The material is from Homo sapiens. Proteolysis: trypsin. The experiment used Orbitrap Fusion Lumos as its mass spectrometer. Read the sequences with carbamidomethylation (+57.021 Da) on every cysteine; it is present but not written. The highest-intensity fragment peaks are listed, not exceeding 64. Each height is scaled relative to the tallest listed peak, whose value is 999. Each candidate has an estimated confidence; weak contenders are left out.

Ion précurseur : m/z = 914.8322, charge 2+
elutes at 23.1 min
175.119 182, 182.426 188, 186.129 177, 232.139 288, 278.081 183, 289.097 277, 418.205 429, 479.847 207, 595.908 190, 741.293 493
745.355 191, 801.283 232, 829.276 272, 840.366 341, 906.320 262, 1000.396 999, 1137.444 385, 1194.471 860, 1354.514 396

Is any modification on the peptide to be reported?
No reportable modification.

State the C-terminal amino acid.
That is arginine (R).

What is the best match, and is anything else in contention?
GECQCGHCVCYGEGR (prob. 99%)

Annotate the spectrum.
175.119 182 y1, 182.426 188 ?, 186.129 177 ?, 232.139 288 y2, 278.081 183 ?, 289.097 277 int. CQ, 418.205 429 y4, 479.847 207 ?, 595.908 190 ?, 741.293 493 y6
745.355 191 ?, 801.283 232 ?, 829.276 272 b7, 840.366 341 y7, 906.320 262 precursor-NH3^2, 1000.396 999 y8, 1137.444 385 y9, 1194.471 860 y10, 1354.514 396 y11